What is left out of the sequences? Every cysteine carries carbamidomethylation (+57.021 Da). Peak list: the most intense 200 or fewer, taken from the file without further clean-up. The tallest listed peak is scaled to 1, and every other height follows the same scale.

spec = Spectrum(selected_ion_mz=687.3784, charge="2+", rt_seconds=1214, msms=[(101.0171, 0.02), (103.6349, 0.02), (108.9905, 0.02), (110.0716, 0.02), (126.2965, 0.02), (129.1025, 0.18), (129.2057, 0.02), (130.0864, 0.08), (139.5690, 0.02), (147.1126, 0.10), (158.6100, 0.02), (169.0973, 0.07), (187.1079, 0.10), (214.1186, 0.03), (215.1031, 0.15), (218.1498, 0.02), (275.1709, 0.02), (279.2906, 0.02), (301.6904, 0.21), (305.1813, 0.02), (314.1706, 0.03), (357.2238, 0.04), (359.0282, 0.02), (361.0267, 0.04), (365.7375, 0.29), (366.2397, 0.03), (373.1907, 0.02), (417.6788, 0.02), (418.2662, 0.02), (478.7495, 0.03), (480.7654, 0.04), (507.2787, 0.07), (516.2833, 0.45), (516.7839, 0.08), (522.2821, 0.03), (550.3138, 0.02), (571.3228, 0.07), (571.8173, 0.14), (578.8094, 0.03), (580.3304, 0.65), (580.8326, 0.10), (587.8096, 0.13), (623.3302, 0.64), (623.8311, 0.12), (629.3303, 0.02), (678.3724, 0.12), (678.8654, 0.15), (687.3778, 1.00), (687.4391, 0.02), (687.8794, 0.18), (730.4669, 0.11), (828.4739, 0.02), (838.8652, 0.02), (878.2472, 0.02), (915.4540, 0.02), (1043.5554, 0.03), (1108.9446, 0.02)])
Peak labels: 147.1126 [y_1 +K]; 218.1498 [y_2 +A]; 305.1813 [y_3 +S]; 418.2662 [y_4 +I]; 730.4669 [y_6 +RR]; 365.7375 [y_6++]; 580.3304 [y_10++]; 215.1031 [b_2 +VD]; 314.1706 [b_3 +V]; 478.7495 [b_8++]; 578.8094 [b_10++ +IS]; 129.1025 [y_1-H2O]; 130.0864 [y_1-NH3]; 357.2238 [y_6-NH3++]; 828.4739 [y_7-NH3]; 1043.5554 [y_9-NH3]; 522.2821 [y_9-NH3++]; 571.3228 [y_10-H2O++]; 571.8173 [y_10-NH3++]; 629.3303 [y_11-NH3++]; 187.1079 [a_2]; 678.3724 [parent-H2O++]; 678.8654 [parent-NH3++]; 687.3778 [parent++]; 214.1186 [int(VN)]; 366.2397 [y_6++ 13C]; 580.8326 [y_10++ 13C]; 687.8794 [parent++ 13C]
Leading candidate: VDVNTDRRISAK
P(correct): 0.99
Calculated monoisotopic mass: 1372.7423 Da
Bonds covered: 7 of 11
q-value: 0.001
Protein match: 45 kDa calcium-binding protein (Sdf4, Q61112)
Order taken from the database: V1-D2, N4-D6

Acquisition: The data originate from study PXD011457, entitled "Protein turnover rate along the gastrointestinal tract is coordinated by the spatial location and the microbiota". This one is from Mus musculus. Conditions of this sample: fraction: SAX fraction pH 11. The enzyme used for digestion was trypsin. Precursor fragmentation: HCD.